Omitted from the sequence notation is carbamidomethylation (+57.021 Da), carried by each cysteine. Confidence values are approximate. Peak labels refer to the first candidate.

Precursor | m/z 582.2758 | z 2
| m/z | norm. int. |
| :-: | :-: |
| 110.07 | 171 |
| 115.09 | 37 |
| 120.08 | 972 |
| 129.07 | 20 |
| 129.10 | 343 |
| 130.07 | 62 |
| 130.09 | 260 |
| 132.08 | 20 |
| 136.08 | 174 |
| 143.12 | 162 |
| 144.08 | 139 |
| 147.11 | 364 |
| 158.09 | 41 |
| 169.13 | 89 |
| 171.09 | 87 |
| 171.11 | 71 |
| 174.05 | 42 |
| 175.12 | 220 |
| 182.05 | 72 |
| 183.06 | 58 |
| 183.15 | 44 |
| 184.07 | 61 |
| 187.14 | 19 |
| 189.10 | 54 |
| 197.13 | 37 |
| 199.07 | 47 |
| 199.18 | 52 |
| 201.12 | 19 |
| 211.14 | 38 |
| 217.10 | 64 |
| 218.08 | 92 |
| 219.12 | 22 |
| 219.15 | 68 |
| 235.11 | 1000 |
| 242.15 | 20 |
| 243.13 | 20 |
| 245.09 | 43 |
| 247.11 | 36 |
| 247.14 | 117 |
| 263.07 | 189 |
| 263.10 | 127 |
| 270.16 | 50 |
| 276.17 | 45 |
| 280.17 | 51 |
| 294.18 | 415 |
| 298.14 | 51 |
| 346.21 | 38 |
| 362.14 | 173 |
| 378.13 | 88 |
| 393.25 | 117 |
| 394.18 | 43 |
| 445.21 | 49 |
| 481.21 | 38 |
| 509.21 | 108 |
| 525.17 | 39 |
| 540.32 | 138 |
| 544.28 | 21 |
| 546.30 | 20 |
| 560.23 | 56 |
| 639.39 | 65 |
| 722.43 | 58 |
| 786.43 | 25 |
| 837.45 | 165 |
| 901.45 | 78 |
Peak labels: 147.11 y1 +K; 294.18 y2 +F; 393.25 y3 +V; 540.32 y4 +F; 639.39 y5 +V; 786.43 y6 +M(ox); 901.45 y7 +D; 263.10 b2 +N(deam)F; 378.13 b3 +D; 525.17 b4 +M(ox); 129.10 y1-H2O; 130.09 y1-NH3; 276.17 y2-H2O; 722.43 y6-CH4SO; 837.45 y7-CH4SO; 245.09 b2-H2O; 560.23 b5-CH4SO; 235.11 a2; 219.12 internal M(ox)V-CO; 219.15 internal VF-CO; 247.11 internal M(ox)V; 247.14 internal VF; 263.07 internal DM(ox); 346.21 internal VFV; 362.14 internal DM(ox)V; 394.18 internal M(ox)VF; 509.21 internal FDM(ox)V; 120.08 imm. F
Peptide candidates:
1. N(deam)FDM(ox)VFVFK (almost certain)
Calculated monoisotopic mass: 1162.5369 Da
Error: +0.1 ppm
Explained intensity: 69%
Backbone bonds with an ion: 7 of 8
Neutral mass: 1162.537 Da

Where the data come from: The study covers Spodoptera frugiperda and Trichoplusia ni. Conditions of this sample: strain: Sf21; material: cells; extract: tryptic peptides, high pH reversed-phase prefractionated; method: MaxQuant Andromeda peak list, HCD FTMS. Cleaved with trypsin. Charge deconvolution was applied to those fragments whose charge was readable.